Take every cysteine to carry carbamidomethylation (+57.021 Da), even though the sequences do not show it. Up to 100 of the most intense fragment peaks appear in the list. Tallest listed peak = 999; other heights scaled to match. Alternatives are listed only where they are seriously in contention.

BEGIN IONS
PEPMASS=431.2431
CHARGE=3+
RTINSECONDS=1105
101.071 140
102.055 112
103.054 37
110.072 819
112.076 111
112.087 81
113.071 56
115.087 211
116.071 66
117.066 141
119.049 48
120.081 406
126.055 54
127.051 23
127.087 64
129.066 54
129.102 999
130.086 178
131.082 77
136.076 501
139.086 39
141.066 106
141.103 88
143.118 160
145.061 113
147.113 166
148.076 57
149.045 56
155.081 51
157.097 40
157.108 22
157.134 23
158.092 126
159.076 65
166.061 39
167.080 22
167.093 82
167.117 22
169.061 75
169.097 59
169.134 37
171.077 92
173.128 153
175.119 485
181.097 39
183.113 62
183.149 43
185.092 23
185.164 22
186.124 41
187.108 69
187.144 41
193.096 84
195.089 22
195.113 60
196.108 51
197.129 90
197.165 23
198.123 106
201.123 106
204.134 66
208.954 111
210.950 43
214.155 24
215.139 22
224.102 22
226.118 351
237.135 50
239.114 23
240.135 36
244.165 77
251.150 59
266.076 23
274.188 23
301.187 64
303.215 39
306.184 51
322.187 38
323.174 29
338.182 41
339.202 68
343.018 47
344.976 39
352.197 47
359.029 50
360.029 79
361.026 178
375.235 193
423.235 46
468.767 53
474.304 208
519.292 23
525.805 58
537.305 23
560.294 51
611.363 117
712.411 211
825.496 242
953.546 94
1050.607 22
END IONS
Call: GSPPQLTHVTVR (99%)
Chemical formula: C56H94N18O17
Calculated monoisotopic mass: 1290.7044 Da
Mass error: +2.3 ppm
Share of listed intensity explained: 34%
Cleavages seen: 10 of 11
Precursor neutral mass: 1290.707 Da
Stretches of unproven order: G1-S2
Interpreted peaks: y1 at 175.119; y2 at 274.188; y3 at 375.235; y4 at 474.304; y5 at 611.363; y5++ at 306.184; y6 at 712.411; y7 at 825.496; y8 at 953.546; y9 at 1050.607; y9++ at 525.805; b2 at 145.061; y1-H2O at 157.108; y1-NH3 at 158.092; y8-NH3++ at 468.767; b2-H2O at 127.051; b3-H2O at 224.102; a2 at 117.066; internal PPQ at 323.174; internal THV at 338.182; internal PQL at 339.202; internal LTH at 352.197; internal PPQLT at 537.305; immonium Q at 101.071; immonium H at 110.072; immonium R-NH3 at 112.087

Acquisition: Sample species: Homo sapiens. The sample: strain: HUVEC (primary human umbilical vein endothelial cells); material: endothelial cells; extract: cytoplasmic protein fraction; treatment: untreated control; method: Q Exactive, data-dependent acquisition, label-free. Digested with trypsin. Ions fragmented via HCD.